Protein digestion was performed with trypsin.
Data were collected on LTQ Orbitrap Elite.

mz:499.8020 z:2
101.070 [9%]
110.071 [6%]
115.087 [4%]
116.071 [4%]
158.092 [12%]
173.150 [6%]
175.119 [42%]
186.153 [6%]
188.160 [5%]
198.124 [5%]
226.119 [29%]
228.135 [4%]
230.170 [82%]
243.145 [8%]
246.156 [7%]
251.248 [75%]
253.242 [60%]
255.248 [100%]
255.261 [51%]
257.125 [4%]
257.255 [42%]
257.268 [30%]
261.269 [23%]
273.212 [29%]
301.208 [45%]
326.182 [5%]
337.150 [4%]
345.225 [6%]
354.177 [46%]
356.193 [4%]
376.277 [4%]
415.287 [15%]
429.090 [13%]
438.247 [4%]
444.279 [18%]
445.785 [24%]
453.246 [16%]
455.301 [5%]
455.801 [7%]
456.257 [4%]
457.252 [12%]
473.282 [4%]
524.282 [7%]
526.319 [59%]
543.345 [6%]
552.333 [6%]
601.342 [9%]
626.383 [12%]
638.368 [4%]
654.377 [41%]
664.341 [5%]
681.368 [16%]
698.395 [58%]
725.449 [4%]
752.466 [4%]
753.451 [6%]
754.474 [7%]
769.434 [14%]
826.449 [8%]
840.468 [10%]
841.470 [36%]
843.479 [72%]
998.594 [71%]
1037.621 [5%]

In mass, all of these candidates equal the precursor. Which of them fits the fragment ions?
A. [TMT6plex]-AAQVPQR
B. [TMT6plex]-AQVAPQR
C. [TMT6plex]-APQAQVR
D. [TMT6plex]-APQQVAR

D ([TMT6plex]-APQQVAR).

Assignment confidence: 0.99
Labelled peaks:
  101.070 imm. Q
  158.092 y1-17
  175.119 y1
  230.170 cleaved tag
  246.156 y2
  273.212 a1
  301.208 b1
  345.225 y3
  354.177 int PQQ
  356.193 int QQV
  453.246 int PQQV
  456.257 y4-17
  473.282 y4
  524.282 int PQQVA
  526.319 b3
  601.342 y5
  626.383 a4
  654.377 b4
  681.368 y6-17
  698.395 y6
  725.449 a5
  753.451 b5
  998.594 parent